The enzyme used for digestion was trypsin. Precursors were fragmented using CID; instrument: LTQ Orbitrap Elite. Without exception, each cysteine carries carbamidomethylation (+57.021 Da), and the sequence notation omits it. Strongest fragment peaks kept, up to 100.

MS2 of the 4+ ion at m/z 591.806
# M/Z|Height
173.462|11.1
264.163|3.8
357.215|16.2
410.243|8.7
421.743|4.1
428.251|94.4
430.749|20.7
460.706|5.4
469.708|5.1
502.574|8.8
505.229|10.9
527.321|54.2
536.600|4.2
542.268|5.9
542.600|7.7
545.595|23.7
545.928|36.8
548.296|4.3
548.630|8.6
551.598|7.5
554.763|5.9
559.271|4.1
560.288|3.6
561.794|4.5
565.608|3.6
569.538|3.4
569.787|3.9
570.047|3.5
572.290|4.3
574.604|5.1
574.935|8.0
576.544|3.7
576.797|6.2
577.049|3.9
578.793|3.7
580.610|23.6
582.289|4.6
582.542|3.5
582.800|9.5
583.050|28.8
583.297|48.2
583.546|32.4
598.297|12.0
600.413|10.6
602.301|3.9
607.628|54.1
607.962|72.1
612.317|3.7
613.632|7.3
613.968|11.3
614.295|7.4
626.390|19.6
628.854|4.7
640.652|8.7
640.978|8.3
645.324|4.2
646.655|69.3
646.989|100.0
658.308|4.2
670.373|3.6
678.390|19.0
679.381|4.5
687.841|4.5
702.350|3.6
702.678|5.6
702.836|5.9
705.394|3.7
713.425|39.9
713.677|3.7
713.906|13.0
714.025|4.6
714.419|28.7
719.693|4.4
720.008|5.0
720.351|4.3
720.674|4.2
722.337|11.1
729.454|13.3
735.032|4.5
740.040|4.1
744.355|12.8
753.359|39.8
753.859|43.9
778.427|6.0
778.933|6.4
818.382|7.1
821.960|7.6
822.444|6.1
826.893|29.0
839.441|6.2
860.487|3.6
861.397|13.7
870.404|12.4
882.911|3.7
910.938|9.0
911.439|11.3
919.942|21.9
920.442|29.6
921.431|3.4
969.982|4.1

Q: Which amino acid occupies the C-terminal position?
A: Lysine (K)

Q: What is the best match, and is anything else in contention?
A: KLDDSYSEAVRQNEELNLLK
Match probability: 99%
Could also be: none found

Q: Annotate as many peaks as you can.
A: [(357.215, "b3"), (460.706, "b8-H2O++"), (469.708, "b8++"), (505.229, "b9++"), (545.928, "b14+++"), (548.296, "y14+++"), (554.763, "b10++"), (559.271, "b5"), (600.413, "y5"), (628.854, "y10++"), (678.390, "y11++"), (687.841, "b12-H2O++"), (702.350, "b18+++"), (702.678, "b18+++ M+1"), (705.394, "y12-NH3++"), (713.906, "y12++"), (722.337, "b6"), (729.454, "y6"), (740.040, "b19+++"), (753.859, "b13++"), (778.427, "y13++"), (778.933, "y13++ M+1"), (818.382, "b14++"), (882.911, "b15++")]

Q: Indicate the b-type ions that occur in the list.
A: b3, b5, b6, b8, b9, b10, b13, b14, b15, b18 and b19.

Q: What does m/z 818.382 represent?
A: The ion observed at m/z 818.382 is b14++. It represents the first 14 residues (KLDDSYSEAVRQNE), charge 2+.

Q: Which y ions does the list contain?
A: y5, y6, y10, y11, y12, y13 and y14.